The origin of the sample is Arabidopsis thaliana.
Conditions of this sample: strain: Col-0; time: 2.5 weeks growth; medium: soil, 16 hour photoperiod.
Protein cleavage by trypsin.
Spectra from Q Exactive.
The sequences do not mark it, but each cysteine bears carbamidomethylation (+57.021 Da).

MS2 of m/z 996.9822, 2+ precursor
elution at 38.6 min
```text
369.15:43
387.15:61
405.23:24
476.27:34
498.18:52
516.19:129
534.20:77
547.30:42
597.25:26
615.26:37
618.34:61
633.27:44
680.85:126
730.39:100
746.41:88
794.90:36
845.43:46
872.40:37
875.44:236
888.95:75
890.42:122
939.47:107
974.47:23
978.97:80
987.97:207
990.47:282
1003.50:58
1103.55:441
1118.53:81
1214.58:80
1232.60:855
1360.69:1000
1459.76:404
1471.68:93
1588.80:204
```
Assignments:
mz,ion
387.15,b4-H2O
405.23,y3
476.27,y4
516.19,b5-H2O
534.20,b5
547.30,y5
615.26,b6-H2O
618.34,y6
633.27,b6
680.85,y12^2+
730.39,y13^2+
746.41,y7
794.90,y14^2+
845.43,y15^2+
872.40,b8-H2O
875.44,y8
888.95,y16^2+
890.42,b8
939.47,y17^2+
987.97,precursor-H2O^2+
990.47,y9
1003.50,b9
1103.55,y10
1118.53,b10
1214.58,y11-H2O
1232.60,y11
1360.69,y12
1459.76,y13
1588.80,y14
First choice: DTSTEVKELDEQAAAVMR, probability 99%
Molecular formula: C81H137N23O33S
Calculated monoisotopic mass: 1991.9470 Da
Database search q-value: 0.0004
Order not fixed by the main ion series: V16-R18